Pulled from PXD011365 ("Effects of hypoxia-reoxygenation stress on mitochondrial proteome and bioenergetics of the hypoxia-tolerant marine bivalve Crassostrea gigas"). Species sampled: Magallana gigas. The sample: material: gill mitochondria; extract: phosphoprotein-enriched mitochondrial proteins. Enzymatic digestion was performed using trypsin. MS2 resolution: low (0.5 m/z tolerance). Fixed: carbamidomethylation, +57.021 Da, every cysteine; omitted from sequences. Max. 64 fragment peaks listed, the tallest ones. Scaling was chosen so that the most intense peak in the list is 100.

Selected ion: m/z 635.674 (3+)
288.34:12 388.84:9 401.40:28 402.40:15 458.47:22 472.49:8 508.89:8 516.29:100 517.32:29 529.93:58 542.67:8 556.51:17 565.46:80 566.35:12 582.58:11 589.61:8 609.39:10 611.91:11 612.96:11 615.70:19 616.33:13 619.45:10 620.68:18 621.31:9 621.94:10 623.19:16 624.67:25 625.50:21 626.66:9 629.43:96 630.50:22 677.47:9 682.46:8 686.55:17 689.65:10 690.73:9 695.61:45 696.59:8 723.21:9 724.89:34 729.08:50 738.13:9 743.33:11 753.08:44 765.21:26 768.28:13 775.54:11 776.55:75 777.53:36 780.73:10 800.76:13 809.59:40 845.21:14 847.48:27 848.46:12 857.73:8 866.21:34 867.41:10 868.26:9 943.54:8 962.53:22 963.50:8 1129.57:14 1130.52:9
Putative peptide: LGDDRVSSLDAFLDLIR
Probability: 99%
Calculated mass: 1904.0003 Da
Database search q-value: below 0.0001
Observed mass: 1904.000 Da
Order taken from the database: L1-S7, S8-L9
Matched peaks: y2 (288.34) | y3 (401.40) | y4 (516.29) | y5 (629.43) | y6 (776.55) | y6^2 (388.84) | y7 (847.48) | y8 (962.53) | b7 (743.33) | b9 (943.54) | b9^2 (472.49) | b10^2 (529.93) | b11 (1129.57) | b11^2 (565.46) | b13^2 (695.61) | b15^2 (809.59) | b16^2 (866.21) | b11-H2O^2 (556.51) | b13-H2O^2 (686.55) | y13^2 or b14^2 (753.08) | y4 13C (517.32) | y5 13C (630.50) | y6 13C (777.53) | y7 13C (848.46) | y8 13C (963.50) | b11 13C (1130.52)